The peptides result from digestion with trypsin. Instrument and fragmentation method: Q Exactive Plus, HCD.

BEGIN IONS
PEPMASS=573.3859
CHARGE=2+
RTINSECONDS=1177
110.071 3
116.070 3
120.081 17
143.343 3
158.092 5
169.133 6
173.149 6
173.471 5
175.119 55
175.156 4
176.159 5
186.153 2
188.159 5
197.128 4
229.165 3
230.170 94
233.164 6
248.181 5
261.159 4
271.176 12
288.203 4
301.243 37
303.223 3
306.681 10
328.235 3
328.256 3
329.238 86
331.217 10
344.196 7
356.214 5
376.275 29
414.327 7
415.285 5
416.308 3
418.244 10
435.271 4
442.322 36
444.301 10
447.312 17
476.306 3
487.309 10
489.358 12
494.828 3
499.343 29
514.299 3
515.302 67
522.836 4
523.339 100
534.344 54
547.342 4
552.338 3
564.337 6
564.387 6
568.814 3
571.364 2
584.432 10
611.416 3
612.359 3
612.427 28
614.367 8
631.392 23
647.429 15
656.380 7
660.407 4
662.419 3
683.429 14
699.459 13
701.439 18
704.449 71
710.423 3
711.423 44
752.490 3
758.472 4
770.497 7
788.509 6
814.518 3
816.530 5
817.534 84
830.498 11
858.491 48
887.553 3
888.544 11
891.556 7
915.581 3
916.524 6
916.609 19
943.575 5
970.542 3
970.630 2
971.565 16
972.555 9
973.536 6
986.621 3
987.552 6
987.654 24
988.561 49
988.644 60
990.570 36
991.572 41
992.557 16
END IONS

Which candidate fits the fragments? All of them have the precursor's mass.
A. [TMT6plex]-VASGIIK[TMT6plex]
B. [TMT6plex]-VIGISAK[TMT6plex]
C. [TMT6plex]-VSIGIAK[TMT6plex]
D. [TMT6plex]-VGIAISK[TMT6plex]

Option B, [TMT6plex]-VIGISAK[TMT6plex]. Matching the b and y ions to the spectrum gives 6 for A, 12 for B, 6 for C and 6 for D.

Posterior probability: 99%
Ions assigned: y1 376.275; y2 447.312; y3 534.344; y4 647.429; y5 704.449; y6 817.534; b1 329.238; b2 442.322; b3 499.343; b4 612.427; b5 699.459; b6 770.497; b6-H2O 752.490; a1 301.243; a2 414.327; a4 584.432; intact tag 230.170